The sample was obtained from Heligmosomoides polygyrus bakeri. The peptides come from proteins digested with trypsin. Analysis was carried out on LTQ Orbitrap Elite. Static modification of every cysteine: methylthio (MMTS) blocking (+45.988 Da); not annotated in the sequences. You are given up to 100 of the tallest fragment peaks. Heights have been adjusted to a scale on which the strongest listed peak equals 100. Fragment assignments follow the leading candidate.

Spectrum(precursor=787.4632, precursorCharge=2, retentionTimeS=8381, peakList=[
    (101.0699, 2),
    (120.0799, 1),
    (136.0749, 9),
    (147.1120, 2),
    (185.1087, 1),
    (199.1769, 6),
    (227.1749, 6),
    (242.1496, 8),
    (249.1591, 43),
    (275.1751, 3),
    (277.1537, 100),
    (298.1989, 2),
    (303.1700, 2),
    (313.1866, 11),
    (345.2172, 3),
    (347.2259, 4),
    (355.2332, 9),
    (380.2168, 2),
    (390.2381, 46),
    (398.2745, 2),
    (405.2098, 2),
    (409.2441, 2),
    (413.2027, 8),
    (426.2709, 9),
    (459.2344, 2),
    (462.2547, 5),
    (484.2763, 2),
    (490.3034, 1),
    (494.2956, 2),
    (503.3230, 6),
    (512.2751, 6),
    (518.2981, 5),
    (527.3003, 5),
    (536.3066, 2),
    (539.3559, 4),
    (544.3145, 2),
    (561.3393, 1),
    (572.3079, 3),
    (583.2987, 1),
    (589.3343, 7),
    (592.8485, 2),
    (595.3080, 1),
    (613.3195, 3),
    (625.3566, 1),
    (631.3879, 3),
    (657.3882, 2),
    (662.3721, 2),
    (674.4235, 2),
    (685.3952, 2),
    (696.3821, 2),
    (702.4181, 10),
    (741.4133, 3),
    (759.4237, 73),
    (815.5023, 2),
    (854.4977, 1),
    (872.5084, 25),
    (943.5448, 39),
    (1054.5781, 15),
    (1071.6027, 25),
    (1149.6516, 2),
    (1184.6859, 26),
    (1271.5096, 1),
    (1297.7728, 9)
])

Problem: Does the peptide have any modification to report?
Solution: The answer is no.

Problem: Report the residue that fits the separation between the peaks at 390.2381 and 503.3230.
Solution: The gap amounts to 113.0849; the matching residue is leucine or isoleucine (L/I) at residue mass 113.0841.

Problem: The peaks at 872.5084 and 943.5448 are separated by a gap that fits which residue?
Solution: A gap of 71.0364 fits alanine (A), residue mass 71.0371.

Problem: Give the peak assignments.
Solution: 147.11 (y1); 347.23 (y3); 462.25 (y4); 662.37 (y6); 759.42 (y7); 380.22 (y7(2+)); 872.51 (y8); 943.54 (y9); 1071.60 (y10); 536.31 (y10(2+)); 1184.69 (y11); 592.85 (y11(2+)); 1297.77 (y12); 277.15 (b2); 390.24 (b3); 503.32 (b4); 702.42 (b6); 815.50 (b7); 741.41 (y7-H2O); 854.50 (y8-H2O); 1054.58 (y10-NH3); 527.30 (y10-H2O(2+)); 685.40 (b6-NH3); 249.16 (a2); 674.42 (a6); 227.17 (int. IL); 242.15 (int. LQ); 313.19 (int. LQA); 355.23 (int. ILQ); 413.20 (int. PSLD); 426.27 (int. ILQA); 512.28 (int. PSLDV); 518.30 (int. YILQ); 613.32 (int. PSLDVT); 101.07 (imm(Q)); 136.07 (imm(Y))

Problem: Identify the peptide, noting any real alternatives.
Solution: {"IYILQALPSLDVTK": "99%"}